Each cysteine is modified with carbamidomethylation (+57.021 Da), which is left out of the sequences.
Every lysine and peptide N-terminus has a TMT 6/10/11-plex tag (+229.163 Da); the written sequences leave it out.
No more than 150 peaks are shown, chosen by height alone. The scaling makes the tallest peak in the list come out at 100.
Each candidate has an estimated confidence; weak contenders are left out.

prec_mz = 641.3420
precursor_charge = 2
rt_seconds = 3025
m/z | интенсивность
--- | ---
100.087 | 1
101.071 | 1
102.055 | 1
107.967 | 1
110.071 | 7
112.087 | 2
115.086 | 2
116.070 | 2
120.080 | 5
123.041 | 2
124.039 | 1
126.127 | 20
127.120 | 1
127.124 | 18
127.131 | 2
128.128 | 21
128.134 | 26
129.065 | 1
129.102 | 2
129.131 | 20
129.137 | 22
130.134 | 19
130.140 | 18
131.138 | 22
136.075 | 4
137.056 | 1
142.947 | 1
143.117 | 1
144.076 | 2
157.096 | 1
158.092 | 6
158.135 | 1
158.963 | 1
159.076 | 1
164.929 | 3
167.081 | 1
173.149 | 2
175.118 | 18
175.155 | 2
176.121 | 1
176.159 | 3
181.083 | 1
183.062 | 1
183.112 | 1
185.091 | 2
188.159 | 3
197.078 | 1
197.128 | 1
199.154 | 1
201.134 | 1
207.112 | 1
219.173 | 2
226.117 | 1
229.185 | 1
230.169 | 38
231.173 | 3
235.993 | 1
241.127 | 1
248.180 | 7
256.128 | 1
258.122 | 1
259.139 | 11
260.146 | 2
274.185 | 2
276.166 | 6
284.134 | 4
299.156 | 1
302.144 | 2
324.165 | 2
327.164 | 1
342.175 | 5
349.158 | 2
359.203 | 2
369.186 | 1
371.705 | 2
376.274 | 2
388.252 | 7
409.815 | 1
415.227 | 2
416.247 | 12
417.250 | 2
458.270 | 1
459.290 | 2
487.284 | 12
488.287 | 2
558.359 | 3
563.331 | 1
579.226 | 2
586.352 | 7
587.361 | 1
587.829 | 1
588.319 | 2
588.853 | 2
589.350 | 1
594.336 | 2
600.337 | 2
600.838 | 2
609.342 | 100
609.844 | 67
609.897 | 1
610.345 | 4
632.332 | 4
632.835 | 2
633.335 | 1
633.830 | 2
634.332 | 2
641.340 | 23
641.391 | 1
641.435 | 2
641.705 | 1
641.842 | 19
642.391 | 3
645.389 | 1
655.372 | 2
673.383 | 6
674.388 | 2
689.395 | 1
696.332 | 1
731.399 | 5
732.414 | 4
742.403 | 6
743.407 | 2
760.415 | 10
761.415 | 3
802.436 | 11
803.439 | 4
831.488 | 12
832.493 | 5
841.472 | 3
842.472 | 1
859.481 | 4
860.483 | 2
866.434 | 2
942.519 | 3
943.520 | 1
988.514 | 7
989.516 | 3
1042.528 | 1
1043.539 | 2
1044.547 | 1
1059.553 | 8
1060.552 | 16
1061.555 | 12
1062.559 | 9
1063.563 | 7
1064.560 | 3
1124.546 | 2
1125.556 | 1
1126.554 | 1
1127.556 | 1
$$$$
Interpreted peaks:
* 175.12 = y1
* 276.17 = y2
* 696.33 = y6
* 866.43 = y8
* 416.25 = b1
* 487.28 = b2
* 586.35 = b3
* 673.38 = b4
* 760.42 = b5
* 859.48 = b6
* 158.09 = y1-NH3
* 259.14 = y2-NH3
* 359.20 = y3-CH4SO
* 458.27 = y4-CH4SO
* 731.40 = y7-CH4SO
* 802.44 = y8-CH4SO
* 655.37 = b4-H2O
* 742.40 = b5-H2O
* 841.47 = b6-H2O
* 942.52 = b7-CH4SO
* 988.51 = b7-H2O
* 388.25 = a1
* 459.29 = a2
* 558.36 = a3
* 645.39 = a4
* 831.49 = a6
* 609.34 = prec-CH4SO²⁺
* 632.33 = prec-H2O²⁺
* 641.34 = prec²⁺
* 112.09 = R-NH3 immonium
* 230.17 = cleaved tag
* 126.13 = reporter
* 127.12 = reporter
* 127.12 = reporter
* 127.13 = reporter
* 128.13 = reporter
* 128.13 = reporter
* 129.13 = reporter
* 129.14 = reporter
* 130.13 = reporter
* 130.14 = reporter
* 131.14 = reporter
* 176.12 = y1+i
* 231.17 = cleaved tag+i
* 417.25 = b1+i
* 488.29 = b2+i
* 609.84 = prec-CH4SO²⁺+i
* 610.35 = prec-CH4SO²⁺+2i
* 632.84 = prec-H2O²⁺+i
* 633.34 = prec-H2O²⁺+2i
* 674.39 = b4+i
* 743.41 = b5-H2O+i
* 761.42 = b5+i
* 803.44 = y8-CH4SO+i
* 832.49 = a6+i
* 842.47 = b6-H2O+i
* 860.48 = b6+i
* 943.52 = b7-CH4SO+i
* 989.52 = b7-H2O+i
Sequence: WAVSSVM[Oxidation]TR 99%
Theoretical neutral mass: 1280.6750 Da
Precursor error: -4.3 ppm
From protein: Actin-histidine N-methyltransferase (Setd3, Q91WC0)
Position in protein: 246-254
Protein's organism: Mus musculus

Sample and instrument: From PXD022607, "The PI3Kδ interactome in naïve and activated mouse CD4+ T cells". The sample was obtained from Mus musculus. Sample conditions: material: CD4+ T cell blasts; extract: streptavidin affinity purification; mixed: p110δ-AviTag vs control pull-down, unstimulated vs TCR-stimulated. The proteins were cleaved with trypsin. Measured on Q Exactive Plus (HCD).